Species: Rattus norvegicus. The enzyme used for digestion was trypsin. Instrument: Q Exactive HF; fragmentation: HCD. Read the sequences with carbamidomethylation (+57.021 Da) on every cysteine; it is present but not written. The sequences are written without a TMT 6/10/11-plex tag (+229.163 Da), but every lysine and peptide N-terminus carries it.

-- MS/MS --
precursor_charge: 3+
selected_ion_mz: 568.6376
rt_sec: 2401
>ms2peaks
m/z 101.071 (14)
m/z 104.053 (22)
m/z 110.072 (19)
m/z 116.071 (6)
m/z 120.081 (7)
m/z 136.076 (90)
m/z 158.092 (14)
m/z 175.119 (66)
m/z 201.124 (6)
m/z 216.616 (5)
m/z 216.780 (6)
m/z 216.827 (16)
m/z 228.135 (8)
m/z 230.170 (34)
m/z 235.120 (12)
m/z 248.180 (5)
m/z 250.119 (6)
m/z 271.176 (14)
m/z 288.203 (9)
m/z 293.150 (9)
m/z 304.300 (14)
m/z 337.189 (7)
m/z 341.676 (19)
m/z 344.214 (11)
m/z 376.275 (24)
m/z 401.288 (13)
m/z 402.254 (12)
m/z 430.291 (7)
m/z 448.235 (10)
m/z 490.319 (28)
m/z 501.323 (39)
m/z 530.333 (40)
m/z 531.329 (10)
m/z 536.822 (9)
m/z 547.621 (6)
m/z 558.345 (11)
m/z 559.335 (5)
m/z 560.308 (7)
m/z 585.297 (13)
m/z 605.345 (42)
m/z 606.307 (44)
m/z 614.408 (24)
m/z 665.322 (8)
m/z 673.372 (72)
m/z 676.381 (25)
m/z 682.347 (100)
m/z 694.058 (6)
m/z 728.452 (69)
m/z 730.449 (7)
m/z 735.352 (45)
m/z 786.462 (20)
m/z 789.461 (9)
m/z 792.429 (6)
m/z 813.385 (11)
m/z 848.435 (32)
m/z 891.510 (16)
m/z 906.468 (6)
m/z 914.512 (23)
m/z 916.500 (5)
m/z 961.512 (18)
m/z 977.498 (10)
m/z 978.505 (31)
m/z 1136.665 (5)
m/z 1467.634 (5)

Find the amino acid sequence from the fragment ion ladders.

Taking the precursor at m/z 568.6376 with its charge of 3+, we get a neutral mass of 1702.891 Da.

y series, C-terminal end first, starting from the mass of water plus a proton (19.018):
y1 175.119: +156.101 = R
y2 288.203: +113.084 = L/I
y3 448.235: +160.032 = C(+57.02)
y4 585.297: +137.062 = H
y5 682.347: +97.050 = P
y6 813.385: +131.038 = M
Difference between MH+ and the last y ion: 890.51 = residues left unassigned

b series from the N-terminal end, starting value H+ (1.007):
b2 402.254: +401.247 = a gap that fits A + T, after taking off the terminal +229.16 (order open)
b3 501.323: +99.069 = V
b4 614.408: +113.085 = L/I
b5 728.452: +114.044 = N
b6 891.510: +163.058 = Y

From these steps alone: <gap 401.247>VLNYMPHCLR. Leu and Ile weigh the same, so both are written L.

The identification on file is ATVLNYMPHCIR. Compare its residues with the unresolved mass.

[+229.1629]-AT accounts for the 401.247 gap (calc. 401.248).
Calculated mass 1702.885 Da; observed 1702.891 Da.

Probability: 0.99
Peak labels: {"y(1)": 175.119, "y(2)": 288.203, "y(3)": 448.235, "y(4)": 585.297, "y(4)++": 293.150, "y(5)": 682.347, "y(5)++": 341.676, "y(6)": 813.385, "b(2)": 402.254, "b(3)": 501.323, "b(4)": 614.408, "b(5)": 728.452, "b(6)": 891.510, "y(1)-NH3": 158.092, "y(2)-NH3": 271.176, "y(5)-NH3": 665.322, "TV internal": 201.124, "LN internal": 228.135, "PH internal": 235.120, "imm. M": 104.053, "imm. H": 110.072, "imm. Y": 136.076, "intact tag": 230.170}
Further peaks fit a co-eluting peptide: NFDEILR (2+), giving y(3) 401.288, y(4) 530.333, b(3) 606.307, b(4) 735.352, y(6) 792.429, b(5) 848.435